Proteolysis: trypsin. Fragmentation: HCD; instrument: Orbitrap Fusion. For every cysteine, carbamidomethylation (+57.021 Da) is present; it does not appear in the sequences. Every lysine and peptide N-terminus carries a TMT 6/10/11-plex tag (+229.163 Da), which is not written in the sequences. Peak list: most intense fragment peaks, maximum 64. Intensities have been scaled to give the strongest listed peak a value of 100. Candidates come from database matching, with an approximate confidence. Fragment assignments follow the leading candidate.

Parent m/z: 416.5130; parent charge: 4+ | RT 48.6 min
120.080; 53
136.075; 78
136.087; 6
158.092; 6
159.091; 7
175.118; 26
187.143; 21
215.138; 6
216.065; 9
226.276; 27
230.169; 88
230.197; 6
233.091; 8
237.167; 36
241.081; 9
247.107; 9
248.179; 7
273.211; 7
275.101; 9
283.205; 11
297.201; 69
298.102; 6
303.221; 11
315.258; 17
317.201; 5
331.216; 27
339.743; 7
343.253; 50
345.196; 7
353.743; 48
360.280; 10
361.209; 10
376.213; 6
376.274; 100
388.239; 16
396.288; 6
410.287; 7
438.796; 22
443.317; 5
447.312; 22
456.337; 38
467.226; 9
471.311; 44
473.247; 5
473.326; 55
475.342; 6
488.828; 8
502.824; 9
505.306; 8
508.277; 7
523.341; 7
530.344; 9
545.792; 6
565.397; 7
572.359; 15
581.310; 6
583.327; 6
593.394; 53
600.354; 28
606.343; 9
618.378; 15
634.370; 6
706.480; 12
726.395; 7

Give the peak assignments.
y1+ +K = 376.274, y2+ +P = 473.326, y2++ = 237.167, y3+ +G = 530.344, b1+ +I = 343.253, b2+ +L = 456.337, b3+ +H = 593.394, b3++ = 297.201, b4+ +L = 706.480, b4++ = 353.743, b5++ +L = 410.287, b6++ +G = 438.796, b7++ +Q = 502.824, a1+ = 315.258, a3+ = 565.397, cleaved tag = 230.169

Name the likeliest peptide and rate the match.
ILHLLGQEGPK
P(correct): 99%